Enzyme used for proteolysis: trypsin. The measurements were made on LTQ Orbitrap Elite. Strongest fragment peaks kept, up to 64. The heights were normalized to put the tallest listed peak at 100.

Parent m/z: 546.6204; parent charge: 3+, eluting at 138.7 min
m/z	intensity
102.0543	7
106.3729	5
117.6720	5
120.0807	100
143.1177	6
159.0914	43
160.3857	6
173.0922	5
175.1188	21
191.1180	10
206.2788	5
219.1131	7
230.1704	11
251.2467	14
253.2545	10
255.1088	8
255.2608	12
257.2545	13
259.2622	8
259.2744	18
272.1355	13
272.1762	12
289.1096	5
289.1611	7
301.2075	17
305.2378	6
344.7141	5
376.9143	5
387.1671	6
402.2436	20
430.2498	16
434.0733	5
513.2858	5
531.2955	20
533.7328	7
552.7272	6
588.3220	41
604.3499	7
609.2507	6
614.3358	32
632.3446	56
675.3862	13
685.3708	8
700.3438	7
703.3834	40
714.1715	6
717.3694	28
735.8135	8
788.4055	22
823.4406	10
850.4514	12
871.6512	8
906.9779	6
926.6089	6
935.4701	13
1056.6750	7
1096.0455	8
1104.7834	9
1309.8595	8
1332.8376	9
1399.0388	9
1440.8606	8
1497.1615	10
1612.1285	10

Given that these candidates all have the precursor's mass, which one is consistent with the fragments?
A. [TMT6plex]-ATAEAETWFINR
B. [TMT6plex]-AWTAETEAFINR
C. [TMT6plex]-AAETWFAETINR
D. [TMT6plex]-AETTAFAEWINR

D, [TMT6plex]-AETTAFAEWINR. The counts of b and y ions that match are 4 for A, 6 for B, 9 for C and 13 for D.

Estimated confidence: 99%
Fragment ions:
| m/z | ion |
|---|---|
| 175.1188 | y1 |
| 289.1611 | y2 |
| 402.2436 | y3 |
| 588.3220 | y4 |
| 717.3694 | y5 |
| 788.4055 | y6 |
| 935.4701 | y7 |
| 301.2075 | b1 |
| 430.2498 | b2 |
| 531.2955 | b3 |
| 632.3446 | b4 |
| 703.3834 | b5 |
| 850.4514 | b6 |
| 272.1355 | y2-NH3 |
| 700.3438 | y5-NH3 |
| 513.2858 | b3-H2O |
| 614.3358 | b4-H2O |
| 685.3708 | b5-H2O |
| 604.3499 | a4 |
| 675.3862 | a5 |
| 173.0922 | int. TA |
| 191.1180 | int. AF-CO |
| 219.1131 | int. AF |
| 387.1671 | int. AEW |
| 102.0543 | imm(E) |
| 120.0807 | imm(F) |
| 159.0914 | imm(W) |
| 230.1704 | cleaved tag |